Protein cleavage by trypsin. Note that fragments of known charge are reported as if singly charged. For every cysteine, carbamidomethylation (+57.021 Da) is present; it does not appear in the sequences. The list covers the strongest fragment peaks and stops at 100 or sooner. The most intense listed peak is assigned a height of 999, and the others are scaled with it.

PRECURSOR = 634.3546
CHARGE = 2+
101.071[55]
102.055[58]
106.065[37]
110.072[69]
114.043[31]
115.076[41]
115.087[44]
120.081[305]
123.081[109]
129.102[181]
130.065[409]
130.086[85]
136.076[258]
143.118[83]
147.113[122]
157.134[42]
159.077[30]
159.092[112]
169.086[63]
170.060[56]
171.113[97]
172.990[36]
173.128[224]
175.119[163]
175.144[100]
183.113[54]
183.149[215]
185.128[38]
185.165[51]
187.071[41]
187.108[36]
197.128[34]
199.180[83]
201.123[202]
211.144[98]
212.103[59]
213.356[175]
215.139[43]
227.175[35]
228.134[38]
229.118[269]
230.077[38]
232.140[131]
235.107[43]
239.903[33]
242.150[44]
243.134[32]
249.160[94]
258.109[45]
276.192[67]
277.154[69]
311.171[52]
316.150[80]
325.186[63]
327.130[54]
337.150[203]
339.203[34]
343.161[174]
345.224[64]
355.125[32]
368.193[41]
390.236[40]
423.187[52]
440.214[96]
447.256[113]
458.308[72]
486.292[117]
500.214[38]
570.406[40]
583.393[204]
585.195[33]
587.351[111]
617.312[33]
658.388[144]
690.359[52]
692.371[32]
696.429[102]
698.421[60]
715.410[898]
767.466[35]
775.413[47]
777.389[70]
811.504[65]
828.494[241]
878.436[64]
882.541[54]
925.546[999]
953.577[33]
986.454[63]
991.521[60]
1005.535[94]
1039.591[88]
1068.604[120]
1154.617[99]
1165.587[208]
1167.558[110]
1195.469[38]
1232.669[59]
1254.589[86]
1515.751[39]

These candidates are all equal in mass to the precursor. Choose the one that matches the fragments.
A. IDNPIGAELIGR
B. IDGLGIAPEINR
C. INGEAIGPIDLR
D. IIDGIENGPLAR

IDNPIGAELIGR, option A. Looking at matched b and y ions, we get 14 for A, 4 for B, 3 for C and 3 for D.

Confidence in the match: 99%
Peak assignments: y1 +R = 175.119; y2 +G = 232.140; y3 +I = 345.224; y4 +L = 458.308; y5 +E = 587.351; y6 +A = 658.388; y7 +G = 715.410; y8 +I = 828.494; y9 +P = 925.546; y10 +N = 1039.591; y11 +D = 1154.617; b2 +ID = 229.118; b3 +N = 343.161; b4 +P = 440.214; b4-NH3 = 423.187; a2 = 201.123; internal-IGA = 242.150; internal-GAE = 258.109; internal-NPI = 325.186; internal-DNP = 327.130; internal-PIGA = 339.203; immonium E = 102.055